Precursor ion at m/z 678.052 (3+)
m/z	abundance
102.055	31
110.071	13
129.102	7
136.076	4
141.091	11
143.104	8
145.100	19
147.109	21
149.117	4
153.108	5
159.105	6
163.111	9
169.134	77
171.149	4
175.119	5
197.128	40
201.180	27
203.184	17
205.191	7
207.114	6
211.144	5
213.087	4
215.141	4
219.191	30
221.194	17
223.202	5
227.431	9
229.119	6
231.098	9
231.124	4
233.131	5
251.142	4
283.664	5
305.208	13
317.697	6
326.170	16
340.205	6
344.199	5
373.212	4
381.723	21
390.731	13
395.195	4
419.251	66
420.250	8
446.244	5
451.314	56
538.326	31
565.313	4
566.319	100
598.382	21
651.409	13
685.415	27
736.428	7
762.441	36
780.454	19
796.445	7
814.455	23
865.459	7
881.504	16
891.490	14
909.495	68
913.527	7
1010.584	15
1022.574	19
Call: [iTRAQ8plex]-NFITELPVESFK[iTRAQ8plex]
Confidence in the match: 99%
Other contenders: n/a
PTMs: an iTRAQ 8-plex tag on the N-terminus and an iTRAQ 8-plex tag on K12 | Intensity explained: 67% | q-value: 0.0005 | Precursor neutral mass: 2031.134 Da
Fragment matches: [(102.055, "imm. E"), (169.134, "PV-CO internal"), (197.128, "PV internal"), (211.144, "LP internal"), (213.087, "TE-H2O internal"), (229.119, "VE internal"), (231.098, "TE internal"), (305.208, "whole tag"), (326.170, "PVE internal"), (419.251, "b1"), (451.314, "y1"), (538.326, "a2"), (566.319, "b2"), (598.382, "y2"), (651.409, "a3"), (685.415, "y3"), (762.441, "b4-H2O"), (780.454, "b4"), (796.445, "y4-H2O"), (814.455, "y4"), (891.490, "b5-H2O"), (909.495, "b5"), (913.527, "y5"), (1010.584, "y6"), (1022.574, "b6")]

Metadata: Biological source: Capra hircus. Experimental condition: strain: Anhui white goat; material: ovary; itraq mix: prepubertal and pubertal ovaries. Peptides were produced with trypsin as the protease. The peptides were measured on Q Exactive HF.